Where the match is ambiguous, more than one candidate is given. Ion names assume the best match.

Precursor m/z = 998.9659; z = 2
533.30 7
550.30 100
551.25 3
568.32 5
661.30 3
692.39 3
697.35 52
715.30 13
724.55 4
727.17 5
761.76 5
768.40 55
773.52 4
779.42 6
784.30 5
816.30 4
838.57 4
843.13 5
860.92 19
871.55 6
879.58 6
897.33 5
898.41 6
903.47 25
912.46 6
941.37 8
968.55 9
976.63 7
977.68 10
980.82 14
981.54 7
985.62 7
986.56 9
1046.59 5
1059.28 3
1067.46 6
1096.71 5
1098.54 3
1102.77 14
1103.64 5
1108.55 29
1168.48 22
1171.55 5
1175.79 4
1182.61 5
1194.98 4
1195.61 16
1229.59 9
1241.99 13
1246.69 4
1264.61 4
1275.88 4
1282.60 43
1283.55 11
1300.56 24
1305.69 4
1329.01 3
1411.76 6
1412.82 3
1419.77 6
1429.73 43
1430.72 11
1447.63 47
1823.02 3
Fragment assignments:
550.30	y4
768.40	y6
697.35	y5
1447.63	b12
1282.60	y11
1429.73	y12
1108.55	y9
1300.56	b11
860.92	y14^2
1195.61	y10
715.30	b5 or y12^2
1430.72	y12 13C
986.56	b8-NH3
1229.59	b10
976.63	y8-H2O
533.30	y4-NH3
1419.77	a12
1411.76	y12-H2O
779.42	y13^2
871.55	b7-H2O
897.33	y7
784.30	b6-H2O
568.32	b4
1264.61	y11-H2O
1412.82	y12-H2O 13C
Proposed peptide: YIYQFSSNPEAFPFMR, almost certain
Formula: C95H129N21O25S
Calculated monoisotopic mass: 1995.9189 Da
Explained intensity: 67%
Protein's organism: Staphylococcus aureus
Residues the ladder does not order: Y1-I2, N8-P9, P13-R16

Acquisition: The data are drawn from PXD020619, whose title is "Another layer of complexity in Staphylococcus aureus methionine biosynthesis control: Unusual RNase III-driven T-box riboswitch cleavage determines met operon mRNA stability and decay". The sample was obtained from Staphylococcus aureus subsp. aureus str. Newman. Experimental condition: strain: Newman; material: cells; medium: chemically defined medium without methionine; treatment: methionine addition after methionine deprivation; dose: 10 mM methionine. Peptides were produced with trypsin as the protease. MS2 resolution: low (0.5 m/z tolerance).